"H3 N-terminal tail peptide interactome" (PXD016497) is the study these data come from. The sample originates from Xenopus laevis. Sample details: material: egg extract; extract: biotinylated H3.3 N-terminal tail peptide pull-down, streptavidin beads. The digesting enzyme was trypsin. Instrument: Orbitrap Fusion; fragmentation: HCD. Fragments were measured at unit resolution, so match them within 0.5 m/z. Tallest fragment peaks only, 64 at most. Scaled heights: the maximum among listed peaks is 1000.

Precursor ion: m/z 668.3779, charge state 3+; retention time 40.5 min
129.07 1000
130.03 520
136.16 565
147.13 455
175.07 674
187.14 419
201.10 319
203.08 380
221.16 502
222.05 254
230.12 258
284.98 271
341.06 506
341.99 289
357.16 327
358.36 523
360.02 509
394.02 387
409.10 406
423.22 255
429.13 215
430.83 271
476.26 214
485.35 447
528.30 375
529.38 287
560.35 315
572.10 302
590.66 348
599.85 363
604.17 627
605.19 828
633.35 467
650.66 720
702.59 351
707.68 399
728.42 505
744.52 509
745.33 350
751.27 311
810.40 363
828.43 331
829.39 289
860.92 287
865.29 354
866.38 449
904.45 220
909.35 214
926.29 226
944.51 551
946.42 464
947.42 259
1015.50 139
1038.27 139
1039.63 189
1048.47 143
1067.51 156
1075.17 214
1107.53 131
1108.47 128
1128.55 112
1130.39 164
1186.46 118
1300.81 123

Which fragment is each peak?
147.13 -> y1, 528.30 -> y4, 728.42 -> y6, 946.42 -> y8, 1300.81 -> y12, 650.66 -> y12^2+, 707.68 -> y13^2+, 429.13 -> b8^2+, 944.51 -> b9, 1128.55 -> b11, 129.07 -> y1-18, 1039.63 -> b10-18, 947.42 -> y8 isotope

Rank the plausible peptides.
1. THHTILPGSIAFSLPQRK: secure, 99%